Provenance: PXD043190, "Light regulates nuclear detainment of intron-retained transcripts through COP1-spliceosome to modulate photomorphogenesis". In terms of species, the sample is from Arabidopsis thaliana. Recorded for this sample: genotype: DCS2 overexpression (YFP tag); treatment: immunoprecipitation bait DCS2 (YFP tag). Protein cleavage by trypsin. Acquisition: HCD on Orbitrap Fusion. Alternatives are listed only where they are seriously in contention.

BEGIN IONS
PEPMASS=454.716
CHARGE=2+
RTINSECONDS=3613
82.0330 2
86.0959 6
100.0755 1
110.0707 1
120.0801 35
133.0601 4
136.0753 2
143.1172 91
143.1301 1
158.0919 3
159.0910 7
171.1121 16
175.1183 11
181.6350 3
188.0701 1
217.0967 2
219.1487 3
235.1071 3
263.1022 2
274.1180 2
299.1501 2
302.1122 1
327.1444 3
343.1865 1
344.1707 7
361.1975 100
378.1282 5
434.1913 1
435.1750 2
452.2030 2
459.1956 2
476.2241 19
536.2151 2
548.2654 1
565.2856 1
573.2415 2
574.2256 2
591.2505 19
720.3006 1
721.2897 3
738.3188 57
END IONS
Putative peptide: AVFDDWR
Match confidence: secure
Modified residues: none
Chemical formula: C42H57N11O12
Matched intensity: 91%
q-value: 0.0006
Fragment matches: y2 (361.1975), a2 (143.1172), y5 (738.3188), F immonium (120.0801), y4 (591.2505), y3 (476.2241), b2 (171.1121), y1 (175.1183), W immonium (159.0910), y2-NH3 (344.1707), int. FDD (378.1282), y5-NH3 (721.2897), int. FD-CO (235.1071), y1-NH3 (158.0919), int. FD (263.1022), int. DW-CO (274.1180), y4-H2O (573.2415), y3-NH3 (459.1956), y4-NH3 (574.2256), int. DW (302.1122), y2-H2O (343.1865)